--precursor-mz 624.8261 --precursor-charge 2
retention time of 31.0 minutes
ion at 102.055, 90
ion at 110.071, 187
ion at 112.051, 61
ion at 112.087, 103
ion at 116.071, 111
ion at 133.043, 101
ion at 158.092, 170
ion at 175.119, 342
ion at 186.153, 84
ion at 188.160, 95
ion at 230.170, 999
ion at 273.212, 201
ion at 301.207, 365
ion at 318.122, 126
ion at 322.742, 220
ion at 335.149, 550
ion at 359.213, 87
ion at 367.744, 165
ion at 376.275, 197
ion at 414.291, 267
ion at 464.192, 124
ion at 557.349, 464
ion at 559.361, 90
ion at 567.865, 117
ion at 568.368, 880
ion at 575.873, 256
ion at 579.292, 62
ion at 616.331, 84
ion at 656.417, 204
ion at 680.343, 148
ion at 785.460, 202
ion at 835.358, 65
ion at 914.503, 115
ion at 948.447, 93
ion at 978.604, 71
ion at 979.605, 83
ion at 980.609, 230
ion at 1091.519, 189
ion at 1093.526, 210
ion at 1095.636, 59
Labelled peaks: 175.119 is y1 +R, 335.149 is y2 +C[Carbamidomethyl], 464.192 is y3 +E, 835.358 is y6 +E[Methyl]VE, 948.447 is y7 +L, 301.207 is b1 +[TMT6plex]-A, 414.291 is b2 +L, 557.349 is b3 +E[Methyl], 656.417 is b4 +V, 785.460 is b5 +E, 914.503 is b6 +E, 158.092 is y1-NH3, 318.122 is y2-NH3, 273.212 is a1, 102.055 is immonium E, 112.087 is immonium R-NH3, 133.043 is immonium C(cam), 230.170 is whole tag
Sequence: [TMT6plex]-ALE[Methyl]VEEC[Carbamidomethyl]R
Est. probability: 0.90
Precursor mass error: -0.5 ppm; Matched intensity: 55%; Bonds covered: 7 of 7; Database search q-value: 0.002; Protein match: Basement membrane-specific heparan sulfate proteoglycan core protein (Hspg2, Q05793)

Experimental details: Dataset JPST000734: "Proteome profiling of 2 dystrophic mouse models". The sample comes from Mus musculus. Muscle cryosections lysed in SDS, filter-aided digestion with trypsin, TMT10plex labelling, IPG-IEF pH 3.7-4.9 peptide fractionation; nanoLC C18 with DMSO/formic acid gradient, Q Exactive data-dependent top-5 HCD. Sample conditions: strain: C57BL/6 background; material: tibialis anterior muscle; health: mixed: healthy and Duchenne muscular dystrophy models; multiplexed genotypes: wild type, mdx, mdx52 (3 mice each); fraction: IEF fraction 50. Digestion of the proteins employed trypsin. The instrument in this experiment was Q Exactive; ions were fragmented by HCD.